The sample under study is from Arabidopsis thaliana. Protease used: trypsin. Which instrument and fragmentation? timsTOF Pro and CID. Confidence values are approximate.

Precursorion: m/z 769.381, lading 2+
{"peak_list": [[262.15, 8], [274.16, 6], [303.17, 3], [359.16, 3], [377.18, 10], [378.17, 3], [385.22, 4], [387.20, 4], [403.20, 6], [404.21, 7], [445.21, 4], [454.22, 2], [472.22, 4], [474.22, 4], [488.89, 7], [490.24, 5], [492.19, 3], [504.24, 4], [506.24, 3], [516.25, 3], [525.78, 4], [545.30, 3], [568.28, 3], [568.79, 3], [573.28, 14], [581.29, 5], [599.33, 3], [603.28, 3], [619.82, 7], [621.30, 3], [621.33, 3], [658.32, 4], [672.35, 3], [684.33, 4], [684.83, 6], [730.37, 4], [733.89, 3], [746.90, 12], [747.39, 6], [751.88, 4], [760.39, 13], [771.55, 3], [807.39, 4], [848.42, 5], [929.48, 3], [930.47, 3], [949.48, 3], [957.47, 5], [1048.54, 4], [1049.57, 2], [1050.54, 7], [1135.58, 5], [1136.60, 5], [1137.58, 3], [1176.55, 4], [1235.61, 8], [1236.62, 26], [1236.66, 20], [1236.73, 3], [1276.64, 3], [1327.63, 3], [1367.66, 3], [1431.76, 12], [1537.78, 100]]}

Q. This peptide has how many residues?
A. A total of 13 residues.

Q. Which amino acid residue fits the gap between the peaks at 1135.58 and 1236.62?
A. That is a gap of 101.04, so it matches threonine (T) (residue mass 101.05).

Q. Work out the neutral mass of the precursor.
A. A neutral mass of 1536.747 Da follows from (m/z − 1.00728) × 2.

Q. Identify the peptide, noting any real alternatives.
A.
#1 (cam)-IMTSTVDIKDDSR: 90%

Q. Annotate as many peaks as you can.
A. 262.15 (y2+), 274.16 (a2+), 359.16 (int KDD), 377.18 (y3+), 403.20 (b3+), 472.22 (b4-H2O+), 490.24 (b4+), 568.28 (y10++), 573.28 (b5-H2O+), 603.28 (y5-NH3+), 672.35 (b6-H2O+), 684.33 (y12++), 684.83 (y12++ 13C), 760.39 (precursor-H2O++), 848.42 (y7+), 929.48 (y8-H2O+), 930.47 (y8-NH3+), 1048.54 (y9+), 1135.58 (y10+), 1236.62 (y11+), 1276.64 (b11+), 1367.66 (y12+)

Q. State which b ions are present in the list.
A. b3, b4 and b11.

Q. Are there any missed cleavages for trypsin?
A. Total missed: 1 (after K9).

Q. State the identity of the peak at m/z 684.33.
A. The peak at m/z 684.33 is assigned to y12++, which represents the last 12 residues (MTSTVDIKDDSR), charge 2+.

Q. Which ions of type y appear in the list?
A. y2, y3, y7, y9, y10, y11 and y12.